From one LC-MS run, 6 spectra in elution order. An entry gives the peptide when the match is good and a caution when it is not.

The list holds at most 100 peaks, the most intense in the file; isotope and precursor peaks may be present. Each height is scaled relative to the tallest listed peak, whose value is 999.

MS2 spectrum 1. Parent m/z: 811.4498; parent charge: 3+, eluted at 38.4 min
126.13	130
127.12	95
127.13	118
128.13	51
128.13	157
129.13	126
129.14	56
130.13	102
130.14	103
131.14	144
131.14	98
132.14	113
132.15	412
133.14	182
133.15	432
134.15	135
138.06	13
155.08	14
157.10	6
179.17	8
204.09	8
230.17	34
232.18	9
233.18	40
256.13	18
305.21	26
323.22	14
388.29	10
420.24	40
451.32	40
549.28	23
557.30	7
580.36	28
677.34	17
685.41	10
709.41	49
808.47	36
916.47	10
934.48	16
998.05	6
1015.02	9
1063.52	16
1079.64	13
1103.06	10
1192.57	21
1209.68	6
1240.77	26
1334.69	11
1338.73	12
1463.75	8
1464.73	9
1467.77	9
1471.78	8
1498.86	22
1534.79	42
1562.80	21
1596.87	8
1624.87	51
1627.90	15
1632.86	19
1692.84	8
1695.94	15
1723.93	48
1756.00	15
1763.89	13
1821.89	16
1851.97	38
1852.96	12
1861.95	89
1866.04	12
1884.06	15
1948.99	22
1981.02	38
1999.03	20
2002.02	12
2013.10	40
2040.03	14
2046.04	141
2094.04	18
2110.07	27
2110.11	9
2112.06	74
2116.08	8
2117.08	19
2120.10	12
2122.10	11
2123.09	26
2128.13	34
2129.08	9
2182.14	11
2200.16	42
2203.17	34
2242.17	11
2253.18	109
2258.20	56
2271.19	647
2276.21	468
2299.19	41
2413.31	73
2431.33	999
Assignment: DEQK[TMTpro]EEEK[TMTpro]VEEK[TMTpro] (90%)
Formula: C86[13C]21H177N19[15N]6O37
Protein: Neurofilament medium polypeptide (Nefm, P12839)
Peak labels:
mz,ion
126.13,tag reporter
127.12,tag reporter
127.13,tag reporter
128.13,tag reporter
128.13,tag reporter
129.13,tag reporter
129.14,tag reporter
130.13,tag reporter
130.14,tag reporter
131.14,tag reporter
131.14,tag reporter
132.14,tag reporter
132.15,tag reporter
133.14,tag reporter
133.15,tag reporter
134.15,tag reporter
305.21,tag ion
451.32,y1
580.36,y2
685.41,y6^2
709.41,y3
808.47,y4
916.47,b5-18
934.48,b5
1063.52,b6
1192.57,b7
1240.77,y5
1498.86,y7
1596.87,a8
1624.87,b8
1627.90,y8
1695.94,a9
1723.93,b9

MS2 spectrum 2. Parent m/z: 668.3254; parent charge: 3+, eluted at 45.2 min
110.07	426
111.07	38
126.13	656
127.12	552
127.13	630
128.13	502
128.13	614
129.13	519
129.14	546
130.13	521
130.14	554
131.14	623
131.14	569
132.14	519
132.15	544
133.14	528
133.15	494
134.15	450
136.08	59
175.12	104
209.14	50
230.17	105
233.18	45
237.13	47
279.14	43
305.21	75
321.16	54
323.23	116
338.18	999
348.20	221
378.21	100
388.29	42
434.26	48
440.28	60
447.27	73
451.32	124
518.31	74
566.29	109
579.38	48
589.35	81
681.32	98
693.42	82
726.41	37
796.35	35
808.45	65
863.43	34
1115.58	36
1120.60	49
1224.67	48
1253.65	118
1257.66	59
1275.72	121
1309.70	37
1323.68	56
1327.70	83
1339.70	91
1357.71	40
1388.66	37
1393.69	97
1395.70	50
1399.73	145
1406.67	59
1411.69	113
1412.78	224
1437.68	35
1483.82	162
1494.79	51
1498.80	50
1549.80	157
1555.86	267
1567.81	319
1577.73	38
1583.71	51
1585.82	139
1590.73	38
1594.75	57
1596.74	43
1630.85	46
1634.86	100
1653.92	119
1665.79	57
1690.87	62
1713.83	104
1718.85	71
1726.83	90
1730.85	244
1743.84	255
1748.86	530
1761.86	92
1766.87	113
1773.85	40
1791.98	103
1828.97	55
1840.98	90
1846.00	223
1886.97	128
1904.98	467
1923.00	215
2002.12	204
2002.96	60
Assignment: [TMTpro]-ESK[TMTpro]SS[Phospho]DDIDYR (45%); else [TMTpro]-ES[Phospho]K[TMTpro]SSDDIDYR (30%); else [TMTpro]-ESK[TMTpro]S[Phospho]SDDIDYR (20%)
Protein: Dmx-like 2 (Dmxl2, F1M3W5)
Peak labels, taking the likeliest candidate:
mz,ion
126.13,tag reporter
127.12,tag reporter
127.13,tag reporter
128.13,tag reporter
128.13,tag reporter
129.13,tag reporter
129.14,tag reporter
130.13,tag reporter
130.14,tag reporter
131.14,tag reporter
131.14,tag reporter
132.14,tag reporter
132.15,tag reporter
133.14,tag reporter
133.15,tag reporter
134.15,tag reporter
136.08,Y immonium
175.12,y1
305.21,tag ion
321.16,y2-17
338.18,y2
434.26,b1
566.29,y4
681.32,y5
796.35,y6
1224.67,b6-98
1339.70,b7-98
1437.68,b7
1567.81,b9-98
1665.79,b9
2002.96,precursor

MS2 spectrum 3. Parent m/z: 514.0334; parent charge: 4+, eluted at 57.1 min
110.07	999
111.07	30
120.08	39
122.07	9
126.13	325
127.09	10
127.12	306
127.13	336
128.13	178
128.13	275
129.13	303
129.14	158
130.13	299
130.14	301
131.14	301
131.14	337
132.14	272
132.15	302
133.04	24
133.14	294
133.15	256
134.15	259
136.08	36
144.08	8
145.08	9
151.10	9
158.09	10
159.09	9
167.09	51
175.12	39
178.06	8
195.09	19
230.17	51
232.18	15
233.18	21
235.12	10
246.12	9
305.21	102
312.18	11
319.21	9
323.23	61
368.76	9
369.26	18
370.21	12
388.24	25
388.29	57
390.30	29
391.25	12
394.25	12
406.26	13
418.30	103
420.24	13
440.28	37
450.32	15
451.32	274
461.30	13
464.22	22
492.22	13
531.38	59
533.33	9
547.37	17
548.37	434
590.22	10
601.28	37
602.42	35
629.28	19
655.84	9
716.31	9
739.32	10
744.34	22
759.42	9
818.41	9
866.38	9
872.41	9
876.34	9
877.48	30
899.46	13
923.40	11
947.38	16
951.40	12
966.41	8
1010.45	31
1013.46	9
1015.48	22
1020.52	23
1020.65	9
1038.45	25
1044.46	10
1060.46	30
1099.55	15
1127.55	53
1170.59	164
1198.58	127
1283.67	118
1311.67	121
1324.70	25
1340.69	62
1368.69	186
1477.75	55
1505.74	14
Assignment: [TMTpro]-IIAC[Carbamidomethyl]DGGGGALGHPK[TMTpro] plus a sodium ion in place of a proton (+21.982 Da), site not determined (90%)
Peak labels:
mz,ion
110.07,H immonium
111.07,H immonium M+1
126.13,tag reporter
127.12,tag reporter
127.13,tag reporter
128.13,tag reporter
128.13,tag reporter
129.13,tag reporter
129.14,tag reporter
130.13,tag reporter
130.14,tag reporter
131.14,tag reporter
131.14,tag reporter
132.14,tag reporter
132.15,tag reporter
133.04,C(cam) immonium
133.14,tag reporter
133.15,tag reporter
134.15,tag reporter
167.09,internal-GH-28
195.09,internal-GH
235.12,internal-HP
305.21,tag ion
390.30,a1
418.30,b1
451.32,y1
531.38,b2
548.37,y2
602.42,b3
818.41,y14^2
899.46,b5
1099.55,a9
1127.55,b9
1170.59,a10
1198.58,b10
1283.67,a11
1311.67,b11
1340.69,a12
1368.69,b12
1477.75,a13
1505.74,b13

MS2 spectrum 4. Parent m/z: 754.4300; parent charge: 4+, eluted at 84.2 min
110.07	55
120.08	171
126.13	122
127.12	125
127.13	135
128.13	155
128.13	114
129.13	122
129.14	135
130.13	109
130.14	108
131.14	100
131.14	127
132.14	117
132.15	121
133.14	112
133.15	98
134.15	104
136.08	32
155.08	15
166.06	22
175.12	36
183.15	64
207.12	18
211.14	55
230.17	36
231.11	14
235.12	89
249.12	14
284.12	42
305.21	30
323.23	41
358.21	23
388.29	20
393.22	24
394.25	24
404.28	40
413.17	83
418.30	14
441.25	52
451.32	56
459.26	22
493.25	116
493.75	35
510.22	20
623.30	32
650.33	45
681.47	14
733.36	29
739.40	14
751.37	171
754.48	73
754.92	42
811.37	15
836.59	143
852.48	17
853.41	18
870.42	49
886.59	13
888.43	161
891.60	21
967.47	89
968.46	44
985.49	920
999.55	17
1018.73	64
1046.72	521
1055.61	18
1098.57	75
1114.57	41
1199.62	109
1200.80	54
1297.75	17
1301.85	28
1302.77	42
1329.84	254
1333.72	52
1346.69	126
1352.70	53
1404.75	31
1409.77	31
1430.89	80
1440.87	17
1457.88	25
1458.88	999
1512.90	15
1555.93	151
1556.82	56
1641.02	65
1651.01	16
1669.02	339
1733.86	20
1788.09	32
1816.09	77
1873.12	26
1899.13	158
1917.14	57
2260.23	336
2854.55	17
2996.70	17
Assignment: [TMTpro]-VK[TMTpro]PLPGEEPLFTIPHTQEAFR (99%)
Formula: C128[13C]14H222N30[15N]4O37
Protein: Tyrosine-protein kinase BAZ1B (Baz1b, A6J0E2)
Peak labels:
mz,ion
110.07,H immonium
120.08,F immonium
126.13,tag reporter
127.12,tag reporter
127.13,tag reporter
128.13,tag reporter
128.13,tag reporter
129.13,tag reporter
129.14,tag reporter
130.13,tag reporter
130.14,tag reporter
131.14,tag reporter
131.14,tag reporter
132.14,tag reporter
132.15,tag reporter
133.14,tag reporter
133.15,tag reporter
134.15,tag reporter
155.08,internal-PG
175.12,y1
183.15,internal-PL-28
207.12,internal-PH-28
211.14,internal-PL
231.11,internal-FT-18
235.12,internal-PH
249.12,internal-FT
284.12,internal-PGE
305.21,tag ion
358.21,internal-PLF
393.22,y3
404.28,b1
413.17,internal-PGEE
459.26,internal-PLFT
493.25,y8^2
493.75,y8^2 M+1
510.22,internal-PGEEP
623.30,internal-PLPGEE
650.33,y5
733.36,y6-18
751.37,y6
836.59,b2
870.42,y7-18
888.43,y7
967.47,y8-18
968.46,y8-17
985.49,y8
1018.73,a4
1046.72,b4
1098.57,y9
1199.62,y10
1200.80,b6
1301.85,a7
1329.84,b7
1346.69,y11
1430.89,a8
1440.87,b8-18
1458.88,b8
1555.93,b9
1556.82,y13
1641.02,a10
1651.01,b10-18
1669.02,b10
1788.09,a11
1816.09,b11
1899.13,b12-18
1917.14,b12

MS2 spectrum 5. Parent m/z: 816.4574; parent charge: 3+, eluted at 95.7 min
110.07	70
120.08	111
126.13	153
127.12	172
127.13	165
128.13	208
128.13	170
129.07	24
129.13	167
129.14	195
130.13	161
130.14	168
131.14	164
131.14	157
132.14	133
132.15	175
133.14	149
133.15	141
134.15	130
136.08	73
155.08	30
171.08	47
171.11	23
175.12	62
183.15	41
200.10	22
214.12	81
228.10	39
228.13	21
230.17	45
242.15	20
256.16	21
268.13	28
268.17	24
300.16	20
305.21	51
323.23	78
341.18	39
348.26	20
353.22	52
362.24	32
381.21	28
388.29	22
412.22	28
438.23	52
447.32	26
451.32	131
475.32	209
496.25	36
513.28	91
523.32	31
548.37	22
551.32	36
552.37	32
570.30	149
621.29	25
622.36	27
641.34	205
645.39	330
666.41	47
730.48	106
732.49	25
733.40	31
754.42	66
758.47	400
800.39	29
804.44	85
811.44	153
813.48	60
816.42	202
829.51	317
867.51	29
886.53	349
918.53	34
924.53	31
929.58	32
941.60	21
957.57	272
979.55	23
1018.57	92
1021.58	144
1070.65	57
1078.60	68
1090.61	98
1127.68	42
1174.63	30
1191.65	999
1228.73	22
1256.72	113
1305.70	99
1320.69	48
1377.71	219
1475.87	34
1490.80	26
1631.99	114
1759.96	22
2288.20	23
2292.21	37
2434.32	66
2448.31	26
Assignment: [TMTpro]-GLP[Oxidation]GIAGALGEP[Oxidation]GPLGIAGPP[Oxidation]GAR (70%)
Peak labels:
mz,ion
126.13,tag reporter
127.12,tag reporter
127.13,tag reporter
128.13,tag reporter
128.13,tag reporter
129.07,internal-AG
129.13,tag reporter
129.14,tag reporter
130.13,tag reporter
130.14,tag reporter
131.14,tag reporter
131.14,tag reporter
132.14,tag reporter
132.15,tag reporter
133.14,tag reporter
133.15,tag reporter
134.15,tag reporter
155.08,internal-GP
171.08,internal-P[Oxidation]G
171.11,internal-GI
175.12,y1
200.10,y4-17^2
242.15,internal-GIA
268.13,internal-P[Oxidation]GP
268.17,internal-GPL
300.16,internal-LGE
305.21,tag ion
362.24,b1
381.21,internal-P[Oxidation]GPL
412.22,internal-P[Oxidation]GIAG
438.23,internal-P[Oxidation]GPLG
447.32,a2
475.32,b2
496.25,y5-17
513.28,y5
551.32,internal-P[Oxidation]GPLGI
570.30,y6
641.34,y7
645.39,b4
730.48,a5
754.42,y8
758.47,b5
811.44,y9
829.51,b6
886.53,b7
924.53,y10
929.58,a8
957.57,b8
1021.58,y11
1070.65,b9
1078.60,y12
1127.68,b10
1174.63,y13-17
1191.65,y13
1228.73,a11
1256.72,b11
1320.69,y14
1377.71,y15
1490.80,y16

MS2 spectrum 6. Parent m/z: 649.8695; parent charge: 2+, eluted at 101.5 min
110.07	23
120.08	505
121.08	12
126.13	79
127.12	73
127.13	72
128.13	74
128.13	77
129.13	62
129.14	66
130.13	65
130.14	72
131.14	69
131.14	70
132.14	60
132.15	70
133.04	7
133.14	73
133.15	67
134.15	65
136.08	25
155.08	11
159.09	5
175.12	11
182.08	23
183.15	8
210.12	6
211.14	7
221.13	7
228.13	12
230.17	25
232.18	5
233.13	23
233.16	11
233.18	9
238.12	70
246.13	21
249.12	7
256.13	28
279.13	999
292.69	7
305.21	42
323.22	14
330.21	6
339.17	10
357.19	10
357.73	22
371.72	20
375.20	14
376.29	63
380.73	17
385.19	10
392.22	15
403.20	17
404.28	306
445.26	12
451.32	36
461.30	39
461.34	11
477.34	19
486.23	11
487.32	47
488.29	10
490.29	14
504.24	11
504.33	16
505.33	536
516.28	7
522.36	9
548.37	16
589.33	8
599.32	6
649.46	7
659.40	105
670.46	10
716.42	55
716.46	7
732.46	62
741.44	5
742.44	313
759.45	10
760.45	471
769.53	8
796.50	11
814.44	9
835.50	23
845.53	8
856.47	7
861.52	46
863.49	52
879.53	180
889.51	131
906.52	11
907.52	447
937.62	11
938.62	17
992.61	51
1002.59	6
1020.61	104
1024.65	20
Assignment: [TMTpro]-VTPGTFIPY (99%)
Formula: C57[13C]7H96N10[15N]2O16
Protein: C-Jun-amino-terminal kinase-interacting protein 4 (Spag9, A0A0G2K6E8)
Peak labels:
mz,ion
120.08,F immonium
121.08,F immonium M+1
126.13,tag reporter
127.12,tag reporter
127.13,tag reporter
128.13,tag reporter
128.13,tag reporter
129.13,tag reporter
129.14,tag reporter
130.13,tag reporter
130.14,tag reporter
131.14,tag reporter
131.14,tag reporter
132.14,tag reporter
132.15,tag reporter
133.14,tag reporter
133.15,tag reporter
134.15,tag reporter
136.08,Y immonium
155.08,internal-PG
182.08,y1
183.15,internal-IP-28
211.14,internal-IP
221.13,internal-TF-28
238.12,internal-TPG-18
249.12,internal-TF
256.13,internal-TPG
279.13,y2
305.21,tag ion
376.29,a1
392.22,y3
403.20,internal-PGTF
404.28,b1
477.34,a2
487.32,b2-18
505.33,b2
516.28,internal-PGTFI
659.40,b4
732.46,a5
742.44,b5-18
760.45,b5
879.53,a6
889.51,b6-18
907.52,b6
992.61,a7
1002.59,b7-18
1020.61,b7

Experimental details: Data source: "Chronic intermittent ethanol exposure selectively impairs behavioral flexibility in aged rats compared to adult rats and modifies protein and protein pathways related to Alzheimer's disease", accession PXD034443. Material from Rattus norvegicus was analysed. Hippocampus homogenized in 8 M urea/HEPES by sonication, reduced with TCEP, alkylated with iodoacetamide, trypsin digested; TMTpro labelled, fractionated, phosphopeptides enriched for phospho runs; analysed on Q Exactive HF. Sample conditions: material: hippocampus; time: young adult (8 weeks old at start); tmt mix: ethanol gavage and water gavage rats; fraction: 9. Enzyme: trypsin. The instrument used was Q Exactive HF.